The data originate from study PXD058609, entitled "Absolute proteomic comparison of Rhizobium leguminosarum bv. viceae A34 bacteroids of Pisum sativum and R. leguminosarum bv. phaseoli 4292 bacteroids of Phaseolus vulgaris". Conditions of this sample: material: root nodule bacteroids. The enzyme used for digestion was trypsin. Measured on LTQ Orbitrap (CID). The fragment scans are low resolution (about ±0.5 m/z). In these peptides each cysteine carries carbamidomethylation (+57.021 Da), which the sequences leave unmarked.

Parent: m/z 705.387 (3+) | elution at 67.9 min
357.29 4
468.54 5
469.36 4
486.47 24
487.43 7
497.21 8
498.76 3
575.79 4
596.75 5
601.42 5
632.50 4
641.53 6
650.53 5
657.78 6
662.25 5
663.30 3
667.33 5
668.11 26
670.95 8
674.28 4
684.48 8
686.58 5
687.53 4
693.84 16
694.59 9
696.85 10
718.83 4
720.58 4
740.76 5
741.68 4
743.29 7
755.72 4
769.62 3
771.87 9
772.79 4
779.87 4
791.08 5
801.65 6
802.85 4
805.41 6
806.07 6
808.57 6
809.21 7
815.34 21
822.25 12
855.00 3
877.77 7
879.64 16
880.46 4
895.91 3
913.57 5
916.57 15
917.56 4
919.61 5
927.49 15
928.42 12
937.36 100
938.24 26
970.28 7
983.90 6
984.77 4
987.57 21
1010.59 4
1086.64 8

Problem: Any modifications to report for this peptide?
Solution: No modifications to list.

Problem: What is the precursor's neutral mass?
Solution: In daltons, 2113.139, from (m/z − 1.00728) × 3.

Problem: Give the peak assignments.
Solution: 357.29 b(3); 486.47 y(4); 487.43 y(4) isotope; 601.42 y(5); 668.11 y(19)+++; 686.58 y(13)++; 771.87 y(15)++; 815.34 b(16)++; 822.25 y(16)++; 879.64 y(17)++; 916.57 y(8); 917.56 y(8) isotope; 927.49 b(9); 937.36 y(18)++; 987.57 y(9); 1086.64 y(10)

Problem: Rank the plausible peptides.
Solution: LKDDTGILATVADVTDNPKK (99%)